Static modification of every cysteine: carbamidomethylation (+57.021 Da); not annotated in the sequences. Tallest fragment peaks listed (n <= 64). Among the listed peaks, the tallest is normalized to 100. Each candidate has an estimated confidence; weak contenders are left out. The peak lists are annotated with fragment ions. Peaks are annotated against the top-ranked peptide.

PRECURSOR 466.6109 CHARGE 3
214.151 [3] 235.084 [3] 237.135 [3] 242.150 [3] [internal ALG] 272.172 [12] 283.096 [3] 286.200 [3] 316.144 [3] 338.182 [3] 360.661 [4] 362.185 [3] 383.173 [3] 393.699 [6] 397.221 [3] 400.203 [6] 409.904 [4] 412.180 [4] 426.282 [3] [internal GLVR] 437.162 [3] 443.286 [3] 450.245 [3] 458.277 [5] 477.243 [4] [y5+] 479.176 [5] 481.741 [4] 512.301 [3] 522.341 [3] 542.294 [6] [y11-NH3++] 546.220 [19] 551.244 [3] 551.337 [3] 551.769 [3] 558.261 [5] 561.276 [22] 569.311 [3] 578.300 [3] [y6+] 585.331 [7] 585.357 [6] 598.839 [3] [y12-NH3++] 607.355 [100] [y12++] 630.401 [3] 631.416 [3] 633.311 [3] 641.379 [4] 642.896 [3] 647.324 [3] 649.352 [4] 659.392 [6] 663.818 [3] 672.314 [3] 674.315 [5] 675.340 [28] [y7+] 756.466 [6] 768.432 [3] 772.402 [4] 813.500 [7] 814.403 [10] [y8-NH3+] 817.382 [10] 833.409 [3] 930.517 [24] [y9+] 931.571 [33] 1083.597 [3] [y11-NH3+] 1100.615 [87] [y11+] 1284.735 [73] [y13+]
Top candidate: IALGLVRPTSGSAR, probability 99%
Modifications: none
Elemental formula: C60H108N20O18
Calculated mass: 1396.8150 Da
Explained intensity: 56%
Cleavages seen: 7 of 13
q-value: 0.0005
Source protein: ABC-type multidrug transport system, ATPase component (CCNA_01335, A0A0H3C936)
Protein positions: 49-62
Species: Caulobacter vibrioides
Precursor neutral mass: 1396.811 Da

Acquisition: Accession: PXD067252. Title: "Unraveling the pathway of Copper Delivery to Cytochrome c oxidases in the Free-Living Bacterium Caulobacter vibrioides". The sample was sourced from Caulobacter vibrioides NA1000. Experimental condition: strain: NA1000; material: whole cells. The proteins had been digested by trypsin. The experiment used timsTOF Pro as its mass spectrometer.